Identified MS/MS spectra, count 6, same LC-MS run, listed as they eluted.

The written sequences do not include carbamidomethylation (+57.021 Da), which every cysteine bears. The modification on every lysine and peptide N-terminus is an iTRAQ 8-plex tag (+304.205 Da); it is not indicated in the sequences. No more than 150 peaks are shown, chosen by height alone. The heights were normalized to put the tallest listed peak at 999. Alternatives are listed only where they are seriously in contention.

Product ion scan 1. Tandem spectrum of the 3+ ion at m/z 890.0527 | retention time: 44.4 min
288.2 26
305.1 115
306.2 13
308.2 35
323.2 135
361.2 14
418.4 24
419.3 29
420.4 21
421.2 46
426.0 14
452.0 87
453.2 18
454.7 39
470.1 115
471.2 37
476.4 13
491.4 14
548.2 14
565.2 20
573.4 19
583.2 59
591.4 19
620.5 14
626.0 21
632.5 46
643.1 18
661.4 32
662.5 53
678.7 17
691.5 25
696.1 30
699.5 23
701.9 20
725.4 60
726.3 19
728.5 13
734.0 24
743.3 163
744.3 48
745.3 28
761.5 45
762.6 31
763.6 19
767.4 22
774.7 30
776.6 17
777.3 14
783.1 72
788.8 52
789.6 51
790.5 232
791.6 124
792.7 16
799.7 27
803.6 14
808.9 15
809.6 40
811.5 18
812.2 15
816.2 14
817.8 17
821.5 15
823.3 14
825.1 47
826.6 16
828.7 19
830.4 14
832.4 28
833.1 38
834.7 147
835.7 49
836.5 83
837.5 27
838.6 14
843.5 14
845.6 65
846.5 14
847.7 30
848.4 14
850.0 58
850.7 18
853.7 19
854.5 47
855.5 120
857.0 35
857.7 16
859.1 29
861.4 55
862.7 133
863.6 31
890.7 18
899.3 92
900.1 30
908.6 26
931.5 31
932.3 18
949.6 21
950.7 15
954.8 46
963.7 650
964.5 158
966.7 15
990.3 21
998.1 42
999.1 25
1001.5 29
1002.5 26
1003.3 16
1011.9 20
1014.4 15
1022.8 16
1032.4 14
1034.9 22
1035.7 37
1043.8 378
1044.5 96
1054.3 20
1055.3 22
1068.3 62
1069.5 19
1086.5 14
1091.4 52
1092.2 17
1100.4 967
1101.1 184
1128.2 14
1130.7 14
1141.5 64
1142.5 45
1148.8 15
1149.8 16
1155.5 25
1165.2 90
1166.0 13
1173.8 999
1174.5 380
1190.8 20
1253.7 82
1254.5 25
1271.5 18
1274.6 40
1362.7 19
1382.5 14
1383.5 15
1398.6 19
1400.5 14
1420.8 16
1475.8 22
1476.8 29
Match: NTAAM(ox)VCSLENREECLM(ox)CGS
How sure: secure
Theoretical neutral mass: 2667.1374 Da
Explained intensity: 47%
Bonds covered: 12 of 19
Order not shown by the fragments: T2-A4, C7-S8, L9-R12, G19-S20
Peak assignments:
* 305.1 = y3-H2O
* 323.2 = y3
* 419.3 = b1
* 470.1 = y4
* 471.2 = y4 M+1
* 583.2 = y5
* 662.5 = b4
* 743.3 = y6
* 744.3 = y6 M+1
* 809.6 = b5
* 834.7 = b12²⁺
* 899.3 = b13²⁺
* 908.6 = b6
* 963.7 = b14²⁺
* 1001.5 = y8
* 1043.8 = b15²⁺
* 1100.4 = b16²⁺
* 1155.5 = b8
* 1173.8 = b17²⁺
* 1253.7 = b18²⁺

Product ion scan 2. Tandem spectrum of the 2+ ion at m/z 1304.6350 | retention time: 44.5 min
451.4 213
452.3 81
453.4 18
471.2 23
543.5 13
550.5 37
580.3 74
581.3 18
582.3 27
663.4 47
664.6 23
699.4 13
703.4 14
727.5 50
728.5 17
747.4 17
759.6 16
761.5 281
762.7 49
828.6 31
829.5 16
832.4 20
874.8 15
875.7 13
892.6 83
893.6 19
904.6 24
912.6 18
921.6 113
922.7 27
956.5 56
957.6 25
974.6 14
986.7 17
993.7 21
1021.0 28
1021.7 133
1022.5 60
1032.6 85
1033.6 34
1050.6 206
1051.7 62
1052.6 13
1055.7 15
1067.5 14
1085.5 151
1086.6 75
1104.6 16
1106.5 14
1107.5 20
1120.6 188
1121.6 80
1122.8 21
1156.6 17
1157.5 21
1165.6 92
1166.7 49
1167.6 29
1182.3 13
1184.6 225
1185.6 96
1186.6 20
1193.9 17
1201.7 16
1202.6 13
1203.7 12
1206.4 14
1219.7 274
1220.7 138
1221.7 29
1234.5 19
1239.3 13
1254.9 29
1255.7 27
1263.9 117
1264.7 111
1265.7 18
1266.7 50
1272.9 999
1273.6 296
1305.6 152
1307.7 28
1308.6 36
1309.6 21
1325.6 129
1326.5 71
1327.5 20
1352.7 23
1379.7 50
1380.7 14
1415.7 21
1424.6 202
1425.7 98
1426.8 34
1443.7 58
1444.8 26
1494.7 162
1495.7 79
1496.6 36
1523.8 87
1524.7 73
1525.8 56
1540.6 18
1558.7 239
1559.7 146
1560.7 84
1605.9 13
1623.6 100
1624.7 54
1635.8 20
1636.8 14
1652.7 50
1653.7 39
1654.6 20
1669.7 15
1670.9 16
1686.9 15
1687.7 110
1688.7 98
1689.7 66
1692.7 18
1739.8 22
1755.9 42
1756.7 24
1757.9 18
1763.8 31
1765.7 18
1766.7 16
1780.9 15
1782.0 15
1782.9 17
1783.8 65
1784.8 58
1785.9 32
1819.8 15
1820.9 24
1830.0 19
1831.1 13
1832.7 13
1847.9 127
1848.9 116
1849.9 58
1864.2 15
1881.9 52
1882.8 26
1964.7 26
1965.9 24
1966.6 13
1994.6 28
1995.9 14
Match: FQM(ox)TQEVVCDECPNVK
How sure: secure
Theoretical neutral mass: 2607.2593 Da
Explained intensity: 44%
Bonds covered: 14 of 15
Order not shown by the fragments: P13-N14
Peak assignments:
* 451.4 = y1
* 452.3 = b1
* 453.4 = b1 M+1
* 550.5 = y2
* 580.3 = b2
* 581.3 = b2 M+1
* 663.4 = y8²⁺
* 727.5 = b3
* 728.5 = b3 M+1
* 761.5 = y4
* 762.7 = y4 M+1
* 828.6 = b4
* 829.5 = b4 M+1
* 904.6 = y5-NH3
* 921.6 = y5
* 922.7 = y5 M+1
* 956.5 = b5
* 957.6 = b5 M+1
* 1032.6 = y6-H2O
* 1050.6 = y6
* 1051.7 = y6 M+1
* 1085.5 = b6
* 1086.6 = b6 M+1
* 1165.6 = y7
* 1184.6 = b7
* 1185.6 = b7 M+1
* 1266.7 = b8-NH3
* 1307.7 = y8-H2O
* 1308.6 = y8-NH3
* 1309.6 = y8-NH3 M+1
* 1325.6 = y8
* 1326.5 = y8 M+1
* 1415.7 = a9
* 1424.6 = y9
* 1443.7 = b9
* 1444.8 = b9 M+1
* 1523.8 = y10
* 1524.7 = y10 M+1
* 1558.7 = b10
* 1559.7 = b10 M+1
* 1635.8 = y11-NH3
* 1636.8 = y11-NH3 M+1
* 1652.7 = y11
* 1653.7 = y11 M+1
* 1687.7 = b11
* 1688.7 = b11 M+1
* 1847.9 = b12
* 1848.9 = b12 M+1
* 1881.9 = y13
* 1882.8 = y13 M+1

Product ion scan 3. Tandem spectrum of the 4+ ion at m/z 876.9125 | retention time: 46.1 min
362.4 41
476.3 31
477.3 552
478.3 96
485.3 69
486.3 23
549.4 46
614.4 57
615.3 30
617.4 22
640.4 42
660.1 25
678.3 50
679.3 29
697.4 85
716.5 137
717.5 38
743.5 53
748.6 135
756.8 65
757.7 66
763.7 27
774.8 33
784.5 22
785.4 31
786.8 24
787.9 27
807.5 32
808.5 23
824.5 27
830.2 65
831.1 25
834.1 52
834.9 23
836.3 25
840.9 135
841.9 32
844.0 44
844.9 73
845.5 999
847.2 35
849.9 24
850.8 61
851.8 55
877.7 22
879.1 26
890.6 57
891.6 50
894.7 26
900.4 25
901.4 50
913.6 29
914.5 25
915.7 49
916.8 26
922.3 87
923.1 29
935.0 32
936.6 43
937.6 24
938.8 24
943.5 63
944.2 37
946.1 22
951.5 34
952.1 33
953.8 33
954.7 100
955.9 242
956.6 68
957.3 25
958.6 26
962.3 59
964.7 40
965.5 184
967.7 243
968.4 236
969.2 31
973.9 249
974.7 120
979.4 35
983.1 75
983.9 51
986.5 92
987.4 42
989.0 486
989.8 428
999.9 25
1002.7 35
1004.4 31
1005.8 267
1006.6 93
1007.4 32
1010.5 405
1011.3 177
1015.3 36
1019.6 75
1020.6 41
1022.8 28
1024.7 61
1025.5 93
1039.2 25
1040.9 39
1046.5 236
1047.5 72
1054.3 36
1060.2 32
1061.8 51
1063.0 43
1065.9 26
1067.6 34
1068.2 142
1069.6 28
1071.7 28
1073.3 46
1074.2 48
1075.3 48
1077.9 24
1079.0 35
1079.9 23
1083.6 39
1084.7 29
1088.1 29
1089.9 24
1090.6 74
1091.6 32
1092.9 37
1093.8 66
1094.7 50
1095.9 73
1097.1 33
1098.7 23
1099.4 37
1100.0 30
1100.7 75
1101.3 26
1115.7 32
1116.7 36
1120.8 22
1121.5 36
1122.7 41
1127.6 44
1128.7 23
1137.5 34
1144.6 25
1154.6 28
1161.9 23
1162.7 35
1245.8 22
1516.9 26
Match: GDYGPPGREM(ox)DTARTPLSEAEFEEIM(ox)NR
How sure: secure
Theoretical neutral mass: 3503.6240 Da
Explained intensity: 22%
Bonds covered: 11 of 27
Order not shown by the fragments: P5-D11, T12-L17, S18-E19, E21-F22, I25-R28
Peak assignments:
* 362.4 = b1
* 477.3 = b2
* 478.3 = b2 M+1
* 549.4 = y4
* 640.4 = b3
* 678.3 = y5
* 679.3 = y5 M+1
* 697.4 = b4
* 748.6 = b11²⁺
* 807.5 = y6
* 955.9 = y25³⁺
* 986.5 = b24³⁺
* 1005.8 = y17²⁺
* 1010.5 = y26³⁺
* 1068.2 = b17²⁺
* 1083.6 = y8
* 1084.7 = y8 M+1
* 1154.6 = y9

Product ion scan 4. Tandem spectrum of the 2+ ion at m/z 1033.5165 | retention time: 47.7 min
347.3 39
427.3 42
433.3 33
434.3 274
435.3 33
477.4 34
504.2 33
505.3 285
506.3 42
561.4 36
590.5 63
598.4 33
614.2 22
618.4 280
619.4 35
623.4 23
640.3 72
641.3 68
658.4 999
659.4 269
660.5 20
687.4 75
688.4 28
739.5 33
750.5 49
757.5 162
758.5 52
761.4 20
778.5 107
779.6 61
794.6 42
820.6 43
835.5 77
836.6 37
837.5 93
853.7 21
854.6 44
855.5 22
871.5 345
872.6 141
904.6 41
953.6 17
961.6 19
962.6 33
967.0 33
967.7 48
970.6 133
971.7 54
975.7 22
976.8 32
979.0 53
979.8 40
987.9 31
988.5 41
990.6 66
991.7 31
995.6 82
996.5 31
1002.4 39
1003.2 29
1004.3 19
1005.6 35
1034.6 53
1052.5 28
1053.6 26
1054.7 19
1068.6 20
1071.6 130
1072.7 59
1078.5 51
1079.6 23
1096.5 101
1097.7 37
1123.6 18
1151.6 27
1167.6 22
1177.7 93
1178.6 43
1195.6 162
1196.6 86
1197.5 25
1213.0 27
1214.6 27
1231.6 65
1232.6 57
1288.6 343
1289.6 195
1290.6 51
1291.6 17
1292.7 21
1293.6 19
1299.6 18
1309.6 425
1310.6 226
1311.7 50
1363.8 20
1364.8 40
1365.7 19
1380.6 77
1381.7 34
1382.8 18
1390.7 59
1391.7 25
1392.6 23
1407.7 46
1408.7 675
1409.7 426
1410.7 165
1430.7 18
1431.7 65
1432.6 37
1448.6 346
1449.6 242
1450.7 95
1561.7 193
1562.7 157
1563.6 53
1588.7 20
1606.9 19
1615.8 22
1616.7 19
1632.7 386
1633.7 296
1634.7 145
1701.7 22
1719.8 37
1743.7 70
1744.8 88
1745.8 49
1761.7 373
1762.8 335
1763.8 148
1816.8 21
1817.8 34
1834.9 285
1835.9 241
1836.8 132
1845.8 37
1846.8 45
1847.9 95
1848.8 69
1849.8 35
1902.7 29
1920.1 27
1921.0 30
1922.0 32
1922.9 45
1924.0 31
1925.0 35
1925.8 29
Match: EALCGCTVNVPTLDGR
How sure: secure
Theoretical neutral mass: 2065.0239 Da
Explained intensity: 69%
Bonds covered: 14 of 15
Order not shown by the fragments: G15-R16
Peak assignments:
* 347.3 = y3
* 434.3 = b1
* 435.3 = b1 M+1
* 477.4 = a2
* 505.3 = b2
* 506.3 = b2 M+1
* 561.4 = y5
* 618.4 = b3
* 619.4 = b3 M+1
* 640.3 = y6-H2O
* 658.4 = y6
* 659.4 = y6 M+1
* 757.5 = y7
* 758.5 = y7 M+1
* 778.5 = b4
* 779.6 = b4 M+1
* 835.5 = b5
* 836.6 = b5 M+1
* 871.5 = y8
* 872.6 = y8 M+1
* 970.6 = y9
* 971.7 = y9 M+1
* 995.6 = b6
* 996.5 = b6 M+1
* 1071.6 = y10
* 1072.7 = y10 M+1
* 1078.5 = b7-H2O
* 1079.6 = b7-H2O M+1
* 1096.5 = b7
* 1097.7 = b7 M+1
* 1177.7 = b8-H2O
* 1178.6 = b8-H2O M+1
* 1195.6 = b8
* 1196.6 = b8 M+1
* 1214.6 = y11-NH3
* 1231.6 = y11
* 1232.6 = y11 M+1
* 1288.6 = y12
* 1289.6 = y12 M+1
* 1309.6 = b9
* 1310.6 = b9 M+1
* 1380.6 = a10
* 1390.7 = b10-H2O
* 1408.7 = b10
* 1409.7 = b10 M+1
* 1430.7 = y13-H2O
* 1431.7 = y13-NH3
* 1432.6 = y13-NH3 M+1
* 1448.6 = y13
* 1449.6 = y13 M+1
* 1561.7 = y14
* 1562.7 = y14 M+1
* 1588.7 = b12-H2O
* 1606.9 = b12
* 1615.8 = y15-NH3
* 1616.7 = y15-NH3 M+1
* 1632.7 = y15
* 1633.7 = y15 M+1
* 1719.8 = b13
* 1816.8 = b14-H2O
* 1817.8 = b14-NH3
* 1834.9 = b14
* 1835.9 = b14 M+1

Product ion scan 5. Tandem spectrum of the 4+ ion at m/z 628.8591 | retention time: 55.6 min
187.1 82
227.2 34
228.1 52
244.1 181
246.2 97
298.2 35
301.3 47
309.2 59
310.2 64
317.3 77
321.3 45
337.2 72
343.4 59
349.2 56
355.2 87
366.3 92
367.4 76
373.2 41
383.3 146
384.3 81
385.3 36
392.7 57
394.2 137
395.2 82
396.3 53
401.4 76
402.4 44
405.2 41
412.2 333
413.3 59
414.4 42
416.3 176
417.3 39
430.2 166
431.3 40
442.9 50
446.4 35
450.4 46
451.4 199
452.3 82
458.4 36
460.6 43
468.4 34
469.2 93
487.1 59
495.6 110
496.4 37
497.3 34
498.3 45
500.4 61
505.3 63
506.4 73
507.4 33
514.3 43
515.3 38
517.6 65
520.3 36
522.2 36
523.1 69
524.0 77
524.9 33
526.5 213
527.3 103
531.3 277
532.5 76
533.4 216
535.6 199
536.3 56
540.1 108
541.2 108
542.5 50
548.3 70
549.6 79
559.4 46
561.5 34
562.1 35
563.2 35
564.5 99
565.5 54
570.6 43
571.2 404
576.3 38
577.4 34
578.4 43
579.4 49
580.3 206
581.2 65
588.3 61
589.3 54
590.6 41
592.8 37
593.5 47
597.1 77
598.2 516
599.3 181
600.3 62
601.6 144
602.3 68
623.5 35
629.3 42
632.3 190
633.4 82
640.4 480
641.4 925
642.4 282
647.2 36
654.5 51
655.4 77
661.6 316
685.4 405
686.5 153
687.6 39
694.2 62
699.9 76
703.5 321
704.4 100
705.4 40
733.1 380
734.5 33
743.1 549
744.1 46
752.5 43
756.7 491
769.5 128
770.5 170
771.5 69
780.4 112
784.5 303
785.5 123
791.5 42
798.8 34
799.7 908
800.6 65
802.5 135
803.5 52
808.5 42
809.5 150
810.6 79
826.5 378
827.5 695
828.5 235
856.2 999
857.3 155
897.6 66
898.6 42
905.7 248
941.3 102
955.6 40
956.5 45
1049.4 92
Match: FKDEQIDILVATDVAAR
How sure: secure
Theoretical neutral mass: 2511.4158 Da
Explained intensity: 26%
Bonds covered: 10 of 16
Order not shown by the fragments: F1-I6, A16-R17
Peak assignments:
* 246.2 = y2
* 317.3 = y3
* 416.3 = y4
* 417.3 = y4 M+1
* 531.3 = y5
* 532.5 = y5 M+1
* 632.3 = y6
* 633.4 = y6 M+1
* 685.4 = b6²⁺
* 703.5 = y7
* 704.4 = y7 M+1
* 743.1 = b7²⁺
* 799.7 = b8²⁺
* 802.5 = y8
* 803.5 = y8 M+1
* 856.2 = b9²⁺
* 905.7 = b10²⁺
* 941.3 = b11²⁺
* 1049.4 = b13²⁺

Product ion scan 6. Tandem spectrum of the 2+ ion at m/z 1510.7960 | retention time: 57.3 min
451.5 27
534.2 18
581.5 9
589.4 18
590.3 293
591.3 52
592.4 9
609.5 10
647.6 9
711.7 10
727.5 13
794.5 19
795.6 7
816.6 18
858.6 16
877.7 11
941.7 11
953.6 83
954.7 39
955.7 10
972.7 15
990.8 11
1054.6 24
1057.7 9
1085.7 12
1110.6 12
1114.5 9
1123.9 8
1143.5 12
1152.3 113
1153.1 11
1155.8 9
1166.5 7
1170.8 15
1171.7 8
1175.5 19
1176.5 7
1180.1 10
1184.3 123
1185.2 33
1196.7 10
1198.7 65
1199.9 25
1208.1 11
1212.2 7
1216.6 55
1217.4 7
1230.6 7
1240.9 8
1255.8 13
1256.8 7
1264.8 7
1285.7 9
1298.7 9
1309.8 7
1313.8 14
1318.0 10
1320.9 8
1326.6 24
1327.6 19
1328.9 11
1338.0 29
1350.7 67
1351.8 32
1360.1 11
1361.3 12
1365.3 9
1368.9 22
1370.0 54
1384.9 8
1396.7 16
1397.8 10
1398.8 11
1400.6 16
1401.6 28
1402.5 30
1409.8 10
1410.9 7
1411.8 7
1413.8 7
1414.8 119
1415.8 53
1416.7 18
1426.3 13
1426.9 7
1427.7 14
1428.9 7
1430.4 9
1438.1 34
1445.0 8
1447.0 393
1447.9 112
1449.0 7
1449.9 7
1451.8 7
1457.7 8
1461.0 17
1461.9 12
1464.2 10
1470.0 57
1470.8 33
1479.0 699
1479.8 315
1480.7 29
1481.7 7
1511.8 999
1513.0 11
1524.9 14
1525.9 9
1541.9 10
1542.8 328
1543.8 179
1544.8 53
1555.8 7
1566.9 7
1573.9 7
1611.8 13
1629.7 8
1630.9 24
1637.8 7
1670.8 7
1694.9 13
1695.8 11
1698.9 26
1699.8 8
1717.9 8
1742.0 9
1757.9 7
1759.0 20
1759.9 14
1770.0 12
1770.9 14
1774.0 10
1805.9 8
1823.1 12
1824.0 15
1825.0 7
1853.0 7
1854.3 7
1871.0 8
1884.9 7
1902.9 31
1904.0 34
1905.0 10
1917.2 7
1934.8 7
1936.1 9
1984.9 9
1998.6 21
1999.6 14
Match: GLDPERIIGATDSSGELM(ox)FLM(ox)K
How sure: secure
Theoretical neutral mass: 3019.5820 Da
Explained intensity: 32%
Bonds covered: 9 of 21
Order not shown by the fragments: G1-D3, P4-E5, G9-A10, T11-D12, S13-E16, L17-M18, F19-M21
Peak assignments:
* 451.5 = y1
* 590.3 = b3
* 591.3 = b3 M+1
* 816.6 = b5
* 858.6 = y4
* 972.7 = b6
* 1170.8 = a8
* 1198.7 = b8
* 1199.9 = b8 M+1
* 1326.6 = b10
* 1327.6 = b10 M+1
* 1479.0 = y10
* 1524.9 = b12-H2O
* 1525.9 = b12-H2O M+1
* 1542.8 = b12
* 1543.8 = b12 M+1
* 1698.9 = b14-H2O
* 1699.8 = b14-H2O M+1
* 1902.9 = b16
* 1904.0 = b16 M+1

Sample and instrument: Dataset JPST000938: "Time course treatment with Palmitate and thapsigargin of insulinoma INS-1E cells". The sample was taken from Rattus rattus. Digested with trypsin. Instrument: LTQ Orbitrap Velos (fragmentation by CID). The fragment scans are low resolution (about ±0.5 m/z).